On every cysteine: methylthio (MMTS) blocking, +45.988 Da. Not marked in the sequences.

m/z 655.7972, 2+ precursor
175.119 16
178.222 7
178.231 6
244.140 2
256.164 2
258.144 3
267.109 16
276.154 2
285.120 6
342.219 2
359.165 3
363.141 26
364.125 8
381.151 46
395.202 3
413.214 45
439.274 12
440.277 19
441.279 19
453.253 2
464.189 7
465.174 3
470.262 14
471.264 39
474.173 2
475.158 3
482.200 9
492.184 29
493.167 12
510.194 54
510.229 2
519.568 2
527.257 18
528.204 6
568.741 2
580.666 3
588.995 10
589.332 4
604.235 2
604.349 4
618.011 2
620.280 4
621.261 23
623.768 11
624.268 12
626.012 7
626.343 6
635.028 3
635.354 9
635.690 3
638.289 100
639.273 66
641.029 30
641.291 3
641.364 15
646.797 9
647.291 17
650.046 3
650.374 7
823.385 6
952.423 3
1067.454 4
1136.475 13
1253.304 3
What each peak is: y1 +R at 175.12 | y6 at 823.39 | y7 +E at 952.42 | y8 +D at 1067.45 | b2 +SR at 244.14 | b3 +D at 359.17 | b9 at 1136.48 | b9 2+ at 568.74 | b5-NH3 at 528.20 | p-H2O 2+ at 646.80
Proposed peptides:
1) SRDEGYQYHR (fairly confident, 90%)
Chemical formula: C55H79N19O19 | Theoretical neutral mass: 1309.5800 Da | Cleavages seen: 4 of 9 | Protein match: OTU domain-containing protein 4 (Otud4, B2RRE7) | Protein's organism: Mus musculus

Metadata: The sample under study is from Mus musculus. Conditions of this sample: strain: TSGFP trophoblast stem cell line; material: trophoblast stem cells; genotype: Tbl1x-3xFlag overexpression; treatment: PD0325901; dose: 3 µM; extract: anti-FLAG co-immunoprecipitation of nuclear extract, on-bead digest; method: Orbitrap Fusion Lumos. The peptides come from proteins digested with trypsin. Fragmentation = HCD.